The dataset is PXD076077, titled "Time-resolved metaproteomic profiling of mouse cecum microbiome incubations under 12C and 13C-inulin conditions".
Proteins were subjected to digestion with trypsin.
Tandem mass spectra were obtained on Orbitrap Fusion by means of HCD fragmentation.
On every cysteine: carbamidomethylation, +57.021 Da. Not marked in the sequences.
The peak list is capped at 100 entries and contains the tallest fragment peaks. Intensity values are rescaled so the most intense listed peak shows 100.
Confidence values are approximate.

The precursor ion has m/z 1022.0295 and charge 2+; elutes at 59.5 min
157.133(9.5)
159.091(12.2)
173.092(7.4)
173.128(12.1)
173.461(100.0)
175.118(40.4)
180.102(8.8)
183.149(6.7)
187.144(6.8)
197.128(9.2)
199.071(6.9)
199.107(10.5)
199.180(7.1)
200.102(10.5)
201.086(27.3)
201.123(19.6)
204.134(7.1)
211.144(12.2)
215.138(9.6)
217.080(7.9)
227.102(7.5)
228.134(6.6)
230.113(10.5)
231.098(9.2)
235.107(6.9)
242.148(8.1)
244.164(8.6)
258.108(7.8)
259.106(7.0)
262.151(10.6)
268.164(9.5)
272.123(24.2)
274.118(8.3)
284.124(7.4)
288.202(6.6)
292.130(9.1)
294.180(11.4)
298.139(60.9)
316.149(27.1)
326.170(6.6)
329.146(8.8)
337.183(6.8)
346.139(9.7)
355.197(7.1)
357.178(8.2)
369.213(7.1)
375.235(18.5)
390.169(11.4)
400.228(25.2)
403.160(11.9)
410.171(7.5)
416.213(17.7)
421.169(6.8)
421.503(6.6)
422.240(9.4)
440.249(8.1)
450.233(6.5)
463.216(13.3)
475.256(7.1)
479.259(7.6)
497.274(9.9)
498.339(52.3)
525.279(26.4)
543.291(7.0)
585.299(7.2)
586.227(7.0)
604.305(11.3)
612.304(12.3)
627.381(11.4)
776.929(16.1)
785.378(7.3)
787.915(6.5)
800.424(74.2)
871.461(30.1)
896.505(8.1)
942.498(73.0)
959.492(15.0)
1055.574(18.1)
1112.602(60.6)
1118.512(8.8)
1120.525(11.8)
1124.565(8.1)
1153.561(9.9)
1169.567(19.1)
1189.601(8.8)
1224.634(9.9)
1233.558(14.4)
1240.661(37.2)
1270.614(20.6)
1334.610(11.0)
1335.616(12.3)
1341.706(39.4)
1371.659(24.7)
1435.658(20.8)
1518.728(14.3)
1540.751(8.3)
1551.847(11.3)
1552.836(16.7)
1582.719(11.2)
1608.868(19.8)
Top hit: AEAYGPITQGIAAPVNDLSR
Estimated confidence: 0.99
Mods: none
Theoretical neutral mass: 2042.0433 Da
Precursor error: +0.6 ppm
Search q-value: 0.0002
Residues the ladder does not order: A1-E2, P6-I7, P14-V15, N16-D17
Fragment ions: 173.09 -> a2, 175.12 -> y1, 201.09 -> b2, 242.15 -> internal-GIA, 262.15 -> y2, 268.16 -> internal-GPI, 272.12 -> b3, 292.13 -> internal-AYG, 298.14 -> internal-DLS-H2O, 316.15 -> internal-DLS, 329.15 -> internal-VND, 369.21 -> internal-GPIT, 375.24 -> y3, 421.17 -> internal-EAYG, 440.25 -> internal-PITQ, 497.27 -> internal-PITQG, 604.31 -> y5, 785.38 -> b8-H2O, 800.42 -> y7, 871.46 -> y8, 942.50 -> y9, 1055.57 -> y10, 1112.60 -> y11, 1240.66 -> y12, 1341.71 -> y13, 1551.85 -> y15, 1608.87 -> y16